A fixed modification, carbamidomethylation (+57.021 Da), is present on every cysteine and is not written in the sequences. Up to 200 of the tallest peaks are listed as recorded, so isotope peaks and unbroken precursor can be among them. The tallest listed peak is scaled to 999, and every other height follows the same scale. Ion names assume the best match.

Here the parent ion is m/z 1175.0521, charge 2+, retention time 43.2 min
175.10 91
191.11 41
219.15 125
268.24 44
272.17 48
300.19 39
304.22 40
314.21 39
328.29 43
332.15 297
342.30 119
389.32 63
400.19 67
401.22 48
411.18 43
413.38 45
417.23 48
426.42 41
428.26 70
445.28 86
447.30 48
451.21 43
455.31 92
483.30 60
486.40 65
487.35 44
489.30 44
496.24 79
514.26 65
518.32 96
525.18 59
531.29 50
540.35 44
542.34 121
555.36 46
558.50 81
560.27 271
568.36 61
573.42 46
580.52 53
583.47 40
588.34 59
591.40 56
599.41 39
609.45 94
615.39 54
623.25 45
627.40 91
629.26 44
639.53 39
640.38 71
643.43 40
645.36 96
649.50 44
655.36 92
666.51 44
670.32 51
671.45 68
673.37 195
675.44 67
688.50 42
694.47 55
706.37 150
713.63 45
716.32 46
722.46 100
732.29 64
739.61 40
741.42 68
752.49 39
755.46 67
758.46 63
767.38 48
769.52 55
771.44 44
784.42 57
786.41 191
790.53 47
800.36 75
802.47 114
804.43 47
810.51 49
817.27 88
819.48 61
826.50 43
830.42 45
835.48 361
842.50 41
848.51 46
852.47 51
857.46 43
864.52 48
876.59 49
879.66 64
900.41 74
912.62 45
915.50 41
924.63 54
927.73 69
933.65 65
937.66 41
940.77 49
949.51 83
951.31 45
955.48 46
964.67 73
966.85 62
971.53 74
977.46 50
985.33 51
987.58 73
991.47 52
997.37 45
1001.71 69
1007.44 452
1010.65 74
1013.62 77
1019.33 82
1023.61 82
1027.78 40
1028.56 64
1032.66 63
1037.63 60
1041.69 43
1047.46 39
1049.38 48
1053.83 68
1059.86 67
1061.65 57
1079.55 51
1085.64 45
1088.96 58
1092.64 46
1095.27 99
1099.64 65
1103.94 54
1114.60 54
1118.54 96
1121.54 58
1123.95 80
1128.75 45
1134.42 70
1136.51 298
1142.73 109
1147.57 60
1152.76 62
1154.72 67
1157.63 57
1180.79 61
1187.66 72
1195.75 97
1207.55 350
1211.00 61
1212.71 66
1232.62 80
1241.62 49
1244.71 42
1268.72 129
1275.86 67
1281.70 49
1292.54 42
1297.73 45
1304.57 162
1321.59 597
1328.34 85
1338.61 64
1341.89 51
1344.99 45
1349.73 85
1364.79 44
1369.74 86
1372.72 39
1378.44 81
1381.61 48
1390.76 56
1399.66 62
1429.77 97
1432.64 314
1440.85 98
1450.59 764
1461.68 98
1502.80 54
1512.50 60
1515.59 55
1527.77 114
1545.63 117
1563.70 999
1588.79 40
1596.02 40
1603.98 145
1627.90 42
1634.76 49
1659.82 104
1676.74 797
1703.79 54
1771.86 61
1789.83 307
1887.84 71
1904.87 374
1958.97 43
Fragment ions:
- 175.10: y1
- 389.32: y3
- 518.32: y4
- 706.37: y6
- 835.48: y7
- 1007.44: y9
- 1136.51: y10
- 1207.55: y11
- 1321.59: y12
- 1450.59: y13
- 1563.70: y14
- 1676.74: y15
- 1789.83: y16
- 1904.87: y17
- 219.15: b2
- 332.15: b3
- 445.28: b4
- 560.27: b5
- 673.37: b6
- 786.41: b7
- 1028.56: b9
- 1142.73: b10
- 1399.66: b13
- 272.17: y2-H2O
- 1118.54: y10-H2O
- 1304.57: y12-NH3
- 1545.63: y14-H2O
- 1659.82: y15-NH3
- 1771.86: y16-H2O
- 1887.84: y17-NH3
- 314.21: b3-H2O
- 542.34: b5-H2O
- 655.36: b6-H2O
- 1010.65: b9-H2O
- 1195.75: b11-H2O
- 191.11: a2
- 304.22: a3
- 417.23: a4
- 645.36: a6
- 758.46: a7
Proposed peptide: M(+15.99)ALLDILLENAEGDEGMEVDR, very strong
Mods: oxidation on M1; Formula: C97H161N25O38S2; Monoisotopic mass: 2348.0876 Da; Error: +0.9 ppm; Share of listed intensity explained: 46%; Bonds covered: 17 of 20; Measured neutral mass: 2348.090 Da; Residues whose order the peaks leave open: M1-A2, G16-M17, V19-D20

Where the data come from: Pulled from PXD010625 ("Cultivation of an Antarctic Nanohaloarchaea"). Experimental condition: run type: fraction series; organism: Candidatus Nanohaloarchaeum antarcticus with Halorubrum lacusprofundi (enrichment co-culture); material: cells (whole cell protein extract); extract: SDS-PAGE gel slice, in-gel trypsin digest; fraction: gel slice below 52 kDa. Proteolysis was carried out with trypsin. These spectra were measured on Orbitrap Fusion Lumos. Low-resolution MS/MS; allow 0.5 m/z on fragment masses.